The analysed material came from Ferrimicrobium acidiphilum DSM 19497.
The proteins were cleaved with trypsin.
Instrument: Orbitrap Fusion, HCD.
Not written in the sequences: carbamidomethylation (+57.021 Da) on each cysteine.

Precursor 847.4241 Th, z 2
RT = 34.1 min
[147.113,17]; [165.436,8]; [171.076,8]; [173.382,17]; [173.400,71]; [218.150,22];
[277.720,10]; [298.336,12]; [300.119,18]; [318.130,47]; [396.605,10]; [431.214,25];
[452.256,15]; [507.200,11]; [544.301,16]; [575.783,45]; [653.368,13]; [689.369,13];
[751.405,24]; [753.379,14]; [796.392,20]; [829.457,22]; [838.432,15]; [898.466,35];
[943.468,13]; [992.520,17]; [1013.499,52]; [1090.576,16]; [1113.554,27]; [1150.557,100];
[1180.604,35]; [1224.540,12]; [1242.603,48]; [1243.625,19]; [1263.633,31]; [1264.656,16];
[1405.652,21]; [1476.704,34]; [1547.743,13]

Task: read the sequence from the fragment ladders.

In neutral form, the 2+ precursor at m/z 847.4241 has a mass of 1692.834 Da.

We read the y series from the C-terminus, starting from water plus a proton (19.018):
y1 147.113: +128.095 = K
y2 218.150: +71.037 = A
y4 452.256: +234.106 = a gap that fits A + Y, or F + S, or H + P (order open)
y ion 751.405: +299.149 = a gap that fits L/I + W (order open)
y ion 898.466: +147.061 = F
y ion 1013.499: +115.033 = D
y ion 1150.557: +137.058 = H
y ion 1263.633: +113.076 = L/I
Taking the last y ion from MH+ leaves 430.21 = unidentified residues

b ions, from the N-terminus, starting at a proton (1.007):
b ion 318.130: +317.123 = a gap that fits M + W (order open)
b ion 431.214: +113.084 = L/I
b ion 544.301: +113.087 = L/I
b ion 796.392: +252.091 = a gap that fits D + H (order open)
b ion 943.468: +147.076 = F
b ion 1113.554: +170.086 = a gap that fits A + V, or G + L/I (order open)
b ion 1242.603: +129.049 = E
b ion 1405.652: +163.049 = Y
b ion 1476.704: +71.052 = A
b ion 1547.743: +71.039 = A
What remains between the final b ion and the whole peptide (MH+, less water)? 128.09 = K

Result: {317.123}LLHDF{170.086}EYAAK, incomplete where a mass is shown. Each L may be isoleucine.

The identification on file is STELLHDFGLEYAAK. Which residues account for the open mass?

317.123: STE, 317.122 by calculation
170.086: GL, 170.106 by calculation
Calculated mass 1692.836 Da; observed 1692.834 Da.

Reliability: confident
Peaks accounted for: 1150.557 -> y10+; 1013.499 -> y9+; 1242.603 -> b11+; 318.130 -> b3+; 575.783 -> y10++; 898.466 -> y8+; 1476.704 -> b13+; 1263.633 -> y11+; 1113.554 -> b10+; 431.214 -> b4+; 751.405 -> y7+; 218.150 -> y2+; 1405.652 -> b12+; 796.392 -> b7+; 300.119 -> b3-H2O+; 147.113 -> y1+; 544.301 -> b5+; 452.256 -> y4+; 838.432 -> prec-H2O++; 753.379 -> y13++; 1547.743 -> b14+; 943.468 -> b8+; 171.076 -> b2-H2O+